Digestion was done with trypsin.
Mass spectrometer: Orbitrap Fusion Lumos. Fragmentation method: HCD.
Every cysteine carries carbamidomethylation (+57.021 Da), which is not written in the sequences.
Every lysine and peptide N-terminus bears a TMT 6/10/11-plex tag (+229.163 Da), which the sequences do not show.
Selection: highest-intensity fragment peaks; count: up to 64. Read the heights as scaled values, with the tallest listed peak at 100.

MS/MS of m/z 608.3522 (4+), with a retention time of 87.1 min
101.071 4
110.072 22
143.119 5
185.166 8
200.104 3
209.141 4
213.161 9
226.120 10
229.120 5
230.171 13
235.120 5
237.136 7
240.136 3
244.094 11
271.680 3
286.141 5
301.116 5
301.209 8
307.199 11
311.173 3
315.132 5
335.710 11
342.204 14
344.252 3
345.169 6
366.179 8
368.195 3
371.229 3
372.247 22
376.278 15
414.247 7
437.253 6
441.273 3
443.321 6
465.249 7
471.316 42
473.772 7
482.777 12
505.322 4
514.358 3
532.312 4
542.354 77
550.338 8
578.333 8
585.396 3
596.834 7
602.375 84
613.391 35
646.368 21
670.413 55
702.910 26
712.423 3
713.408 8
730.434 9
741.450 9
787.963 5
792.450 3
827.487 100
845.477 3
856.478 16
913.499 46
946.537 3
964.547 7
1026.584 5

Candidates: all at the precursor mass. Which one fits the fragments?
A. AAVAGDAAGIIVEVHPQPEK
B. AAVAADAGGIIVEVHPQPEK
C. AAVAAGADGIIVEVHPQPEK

The peptide is AAVAAGADGIIVEVHPQPEK (C).

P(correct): 99%
Fragment annotation: y1 376.278, y2 505.322, y3 602.375, y4 730.434, y5 827.487, y5(2+) 414.247, y6 964.547, y6(2+) 482.777, y7(2+) 532.312, y8(2+) 596.834, y9(2+) 646.368, y10(2+) 702.910, y12(2+) 787.963, y13(2+) 845.477, b1 301.209, b2 372.247, b3 471.316, b4 542.354, b5 613.391, b6 670.413, b7 741.450, b8 856.478, b9 913.499, b10 1026.584, y4-H2O 712.423, y4-NH3 713.408, y6-H2O 946.537, y6-H2O(2+) 473.772, a2 344.252, a3 443.321, a4 514.358, a5 585.396, int IV-CO 185.166, int AAG 200.104, int VH-CO 209.141, int IV 213.161, int PQ 226.120, int VE 229.120, int HP 235.120, int VH 237.136, int GAD 244.094, int DGI 286.141, int GADG 301.116, int AGAD 315.132, int IVE 342.204, int EVH 366.179, int IVEV 441.273, int VEVH 465.249, imm(Q) 101.071, imm(H) 110.072, whole tag 230.171